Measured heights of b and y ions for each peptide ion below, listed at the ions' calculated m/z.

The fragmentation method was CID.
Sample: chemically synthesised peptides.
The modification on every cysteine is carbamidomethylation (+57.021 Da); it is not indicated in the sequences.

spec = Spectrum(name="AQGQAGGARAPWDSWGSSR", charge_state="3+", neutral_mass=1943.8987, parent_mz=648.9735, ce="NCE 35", ms2=[(200.103,3,"b2"),(257.124,2,"b3"),(262.151,1,"y2"),(340.162,1,"y6 2+"),(349.183,1,"y3"),(385.183,2,"b4"),(397.675,1,"y7 2+"),(399.204,1,"b9 2+"),(406.204,3,"y4"),(434.723,1,"b10 2+"),(456.220,4,"b5"),(483.249,1,"b11 2+"),(513.242,1,"b6"),(539.241,5,"y9 2+"),(570.263,1,"b7"),(574.760,2,"y10 2+"),(576.289,3,"b12 2+"),(592.284,2,"y5"),(633.802,4,"b13 2+"),(641.300,1,"b8"),(677.318,1,"b14 2+"),(679.316,5,"y6"),(688.329,2,"y12 2+"),(716.839,6,"y13 2+"),(745.350,39,"y14 2+"),(770.358,2,"b15 2+"),(780.869,20,"y15 2+"),(794.343,2,"y7"),(797.401,1,"b9"),(798.869,1,"b16 2+"),(842.385,1,"b17 2+"),(844.898,7,"y16 2+"),(868.438,2,"b10"),(873.409,100,"y17 2+"),(885.901,1,"b18 2+"),(937.438,1,"y18 2+"),(965.491,1,"b11"),(980.422,1,"y8"),(1077.475,2,"y9"),(1148.512,1,"y10"),(1151.570,1,"b12")])

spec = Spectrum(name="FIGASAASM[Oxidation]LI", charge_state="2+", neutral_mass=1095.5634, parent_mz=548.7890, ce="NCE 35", ms2=[(245.186,19,"y2"),(261.160,7,"b2"),(318.181,3,"b3"),(389.218,13,"b4"),(392.221,14,"y3"),(476.250,31,"b5"),(479.253,40,"y4"),(618.325,31,"b7"),(621.328,8,"y6"),(705.357,10,"b8"),(708.360,14,"y7"),(779.397,3,"y8"),(836.418,13,"y9"),(852.392,89,"b9"),(949.502,1,"y10"),(965.476,100,"b10")])

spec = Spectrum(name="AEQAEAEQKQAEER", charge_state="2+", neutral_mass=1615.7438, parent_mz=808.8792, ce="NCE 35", ms2=[(304.162,18,"y2"),(329.146,15,"b3"),(400.183,9,"b4"),(433.204,13,"y3"),(444.730,1,"y7 2+"),(493.233,2,"b9 2+"),(504.241,44,"y4"),(529.225,14,"b5"),(544.770,11,"y9 2+"),(557.262,1,"b10 2+"),(592.781,1,"b11 2+"),(600.262,18,"b6"),(609.291,9,"y10 2+"),(632.300,47,"y5"),(644.810,29,"y11 2+"),(657.302,3,"b12 2+"),(708.839,52,"y12 2+"),(721.823,3,"b13 2+"),(729.305,22,"b7"),(760.395,51,"y6"),(773.361,10,"y13 2+"),(857.364,11,"b8"),(888.453,47,"y7"),(985.458,9,"b9"),(1017.496,57,"y8"),(1088.533,100,"y9"),(1113.517,21,"b10"),(1184.554,9,"b11"),(1217.576,36,"y10"),(1288.613,22,"y11"),(1313.597,17,"b12"),(1416.671,2,"y12"),(1442.639,13,"b13")])

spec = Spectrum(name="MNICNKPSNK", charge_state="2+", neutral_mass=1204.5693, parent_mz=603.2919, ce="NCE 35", ms2=[(246.091,48,"b2"),(261.156,7,"y2"),(287.171,1,"y5 2+"),(348.188,6,"y3"),(359.175,20,"b3"),(381.175,1,"b6 2+"),(424.208,7,"y7 2+"),(429.702,3,"b7 2+"),(445.241,100,"y4"),(473.218,2,"b8 2+"),(480.750,67,"y8 2+"),(519.205,15,"b4"),(530.239,8,"b9 2+"),(537.772,38,"y9 2+"),(573.336,31,"y5"),(633.248,12,"b5"),(687.378,34,"y6"),(761.343,20,"b6"),(847.409,82,"y7"),(858.396,5,"b7"),(945.428,6,"b8"),(960.493,35,"y8"),(1059.471,16,"b9"),(1074.536,7,"y9")])

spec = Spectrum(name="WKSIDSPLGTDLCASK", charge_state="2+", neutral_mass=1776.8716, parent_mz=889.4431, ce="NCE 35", ms2=[(305.182,3,"y3"),(315.182,10,"b2"),(402.214,6,"b3"),(426.200,1,"y8 2+"),(464.250,1,"b8 2+"),(465.213,6,"y4"),(515.298,5,"b4"),(531.268,2,"y10 2+"),(543.285,1,"b10 2+"),(578.297,25,"y5"),(600.798,1,"b11 2+"),(630.325,45,"b5"),(632.298,1,"y12 2+"),(657.340,1,"b12 2+"),(688.840,1,"y13 2+"),(693.324,10,"y6"),(717.357,12,"b6"),(732.356,1,"y14 2+"),(737.356,1,"b13 2+"),(772.874,3,"b14 2+"),(794.371,7,"y7"),(796.403,17,"y15 2+"),(814.409,7,"b7"),(816.390,6,"b15 2+"),(851.393,25,"y8"),(927.493,8,"b8"),(964.477,6,"y9"),(984.515,3,"b9"),(1061.530,61,"y10"),(1085.563,6,"b10"),(1148.562,100,"y11"),(1200.589,21,"b11"),(1263.589,34,"y12"),(1313.674,6,"b12"),(1376.673,17,"y13"),(1463.705,70,"y14"),(1473.704,4,"b13"),(1544.741,6,"b14"),(1591.800,1,"y15"),(1631.773,3,"b15")])

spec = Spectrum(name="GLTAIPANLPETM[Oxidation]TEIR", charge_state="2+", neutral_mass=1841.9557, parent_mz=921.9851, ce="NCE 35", ms2=[(272.160,1,"b3"),(288.203,1,"y2"),(343.198,8,"b4"),(417.246,1,"y3"),(456.282,20,"b5"),(496.740,1,"y8 2+"),(518.293,2,"y4"),(553.282,1,"y9 2+"),(553.334,1,"b6"),(610.303,1,"y10 2+"),(624.372,1,"b7"),(645.822,1,"y11 2+"),(665.329,1,"y5"),(694.348,50,"y12 2+"),(738.414,3,"b8"),(750.890,6,"y13 2+"),(766.376,2,"y6"),(786.409,1,"y14 2+"),(836.932,2,"y15 2+"),(851.499,15,"b9"),(895.419,1,"y7"),(948.551,1,"b10"),(992.472,45,"y8"),(1077.594,1,"b11"),(1105.556,7,"y9"),(1178.642,1,"b12"),(1219.599,4,"y10"),(1290.636,2,"y11"),(1325.677,1,"b13"),(1387.689,100,"y12"),(1426.725,1,"b14"),(1500.773,1,"y13"),(1555.767,1,"b15"),(1571.810,1,"y14"),(1668.851,1,"b16"),(1672.857,1,"y15")])